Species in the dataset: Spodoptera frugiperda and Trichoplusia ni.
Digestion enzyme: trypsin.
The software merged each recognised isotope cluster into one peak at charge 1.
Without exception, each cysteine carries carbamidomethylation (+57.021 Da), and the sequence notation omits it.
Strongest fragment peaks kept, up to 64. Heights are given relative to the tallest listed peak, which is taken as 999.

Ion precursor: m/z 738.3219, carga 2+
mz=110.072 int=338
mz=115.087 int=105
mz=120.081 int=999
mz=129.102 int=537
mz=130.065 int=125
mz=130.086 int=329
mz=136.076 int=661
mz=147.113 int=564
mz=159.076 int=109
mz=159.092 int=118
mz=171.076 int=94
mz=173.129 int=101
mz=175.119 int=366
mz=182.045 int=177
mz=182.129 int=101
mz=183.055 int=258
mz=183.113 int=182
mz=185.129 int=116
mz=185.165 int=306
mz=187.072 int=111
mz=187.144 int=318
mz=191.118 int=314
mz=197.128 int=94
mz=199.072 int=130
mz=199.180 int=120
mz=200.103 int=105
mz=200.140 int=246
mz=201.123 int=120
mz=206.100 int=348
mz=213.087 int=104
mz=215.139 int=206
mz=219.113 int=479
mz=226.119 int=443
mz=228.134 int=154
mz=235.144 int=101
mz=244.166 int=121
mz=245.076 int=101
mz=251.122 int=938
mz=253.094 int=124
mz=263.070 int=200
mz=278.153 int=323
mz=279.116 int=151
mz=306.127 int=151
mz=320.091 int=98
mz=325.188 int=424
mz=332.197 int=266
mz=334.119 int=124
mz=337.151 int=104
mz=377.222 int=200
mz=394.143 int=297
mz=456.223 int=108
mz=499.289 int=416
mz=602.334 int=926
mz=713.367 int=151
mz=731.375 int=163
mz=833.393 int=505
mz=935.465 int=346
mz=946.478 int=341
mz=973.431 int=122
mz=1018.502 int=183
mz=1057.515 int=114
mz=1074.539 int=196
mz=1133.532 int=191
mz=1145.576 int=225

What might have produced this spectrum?
MFDM(ox)GFEPQVMK, probability 99%

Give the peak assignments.
147.113 is y1 | 278.153 is y2 | 377.222 is y3 | 602.334 is y5 | 731.375 is y6 | 935.465 is y8 | 279.116 is b2 | 394.143 is b3 | 129.102 is y1-H2O | 130.086 is y1-NH3 | 713.367 is y6-H2O | 1018.502 is y9-CH4SO | 1133.532 is y10-CH4SO | 251.122 is a2 | 320.091 is internal DM(ox)G | 325.188 is internal PQV | 120.081 is imm. F

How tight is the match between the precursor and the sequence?
A theoretical m/z of 738.3220 puts the error at -0.2 ppm.

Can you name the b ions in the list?
b2 and b3.

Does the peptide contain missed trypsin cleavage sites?
The peptide contains none.

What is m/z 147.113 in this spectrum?
What appears at m/z 147.113 is y1, namely the last residue (K), charge 1+.